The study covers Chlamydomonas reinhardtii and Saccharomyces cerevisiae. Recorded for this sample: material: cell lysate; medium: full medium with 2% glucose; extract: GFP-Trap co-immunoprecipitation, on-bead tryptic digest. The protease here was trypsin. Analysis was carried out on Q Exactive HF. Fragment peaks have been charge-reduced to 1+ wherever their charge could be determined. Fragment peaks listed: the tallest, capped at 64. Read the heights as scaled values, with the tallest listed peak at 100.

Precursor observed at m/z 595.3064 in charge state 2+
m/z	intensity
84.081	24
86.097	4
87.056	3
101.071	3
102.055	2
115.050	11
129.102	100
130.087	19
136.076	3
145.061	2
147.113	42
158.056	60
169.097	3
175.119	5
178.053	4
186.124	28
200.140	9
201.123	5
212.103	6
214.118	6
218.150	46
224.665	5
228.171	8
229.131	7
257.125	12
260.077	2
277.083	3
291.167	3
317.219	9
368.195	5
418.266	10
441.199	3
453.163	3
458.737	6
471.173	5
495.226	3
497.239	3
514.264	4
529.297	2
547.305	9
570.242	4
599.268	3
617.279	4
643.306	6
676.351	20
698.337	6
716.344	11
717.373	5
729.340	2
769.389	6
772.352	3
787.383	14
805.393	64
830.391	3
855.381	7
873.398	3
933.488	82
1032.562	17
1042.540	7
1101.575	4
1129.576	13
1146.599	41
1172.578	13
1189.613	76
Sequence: (carb)-NVKEEETVAK - 0.90
Elemental formula: C49H84N14O20 | Theoretical neutral mass: 1188.5986 Da | Mass error: -0.3 ppm | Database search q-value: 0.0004 | Observed mass: 1188.598 Da | Residues whose order the peaks leave open: none
Ion assignments:
  84.081 imm(K-NH3)
  87.056 imm(N)
  102.055 imm(E)
  129.102 y1-H2O
  130.087 y1-NH3
  147.113 y1
  158.056 b1
  200.140 y2-H2O
  201.123 y2-NH3
  218.150 y2
  228.171 internal VK
  229.131 a2
  257.125 b2
  317.219 y3
  368.195 b3-NH3
  418.266 y4
  458.737 y8-NH3^2
  497.239 b4-NH3
  514.264 b4
  529.297 y5-H2O
  547.305 y5
  643.306 b5
  676.351 y6
  772.352 b6
  787.383 y7-H2O
  805.393 y7
  855.381 b7-H2O
  873.398 b7
  933.488 y8
  1032.562 y9
  1189.613 prec